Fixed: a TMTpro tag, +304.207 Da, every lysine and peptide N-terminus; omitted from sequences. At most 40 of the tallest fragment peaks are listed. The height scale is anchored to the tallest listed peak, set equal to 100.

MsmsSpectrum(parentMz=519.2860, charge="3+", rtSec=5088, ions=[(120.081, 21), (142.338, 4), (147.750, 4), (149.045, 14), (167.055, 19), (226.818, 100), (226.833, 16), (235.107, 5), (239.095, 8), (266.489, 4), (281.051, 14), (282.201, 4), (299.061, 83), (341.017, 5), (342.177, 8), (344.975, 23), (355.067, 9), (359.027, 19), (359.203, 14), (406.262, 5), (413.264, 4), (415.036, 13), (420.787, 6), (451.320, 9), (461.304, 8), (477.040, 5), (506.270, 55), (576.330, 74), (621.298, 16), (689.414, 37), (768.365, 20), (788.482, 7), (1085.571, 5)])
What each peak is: 576.330 is b3, 506.270 is y4, 689.414 is b4, 120.081 is imm(F), 768.365 is y6, 621.298 is y5, 359.203 is y3, 461.304 is b2, 342.177 is y3-NH3, 788.482 is b5
Top candidate: GVDLVFDFPSR
Certainty: 0.99
Could also be: -
Mods: only the fixed ones | Explained intensity: 41% | Backbone bonds with an ion: 7 of 10 | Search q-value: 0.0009 | Measured neutral mass: 1554.836 Da | Order not shown by the fragments: G1-V2, P9-R11

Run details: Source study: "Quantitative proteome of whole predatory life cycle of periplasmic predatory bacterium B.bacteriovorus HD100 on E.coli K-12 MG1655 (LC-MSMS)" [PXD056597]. The sample comes from Bdellovibrio bacteriovorus HD100. Sample details: strain: HD100 and K-12 MG1655; material: cell pellet; genotype: wild type; medium: Ca/HEPES buffer. Protease: trypsin. Tandem mass spectra were obtained on Orbitrap Fusion Lumos.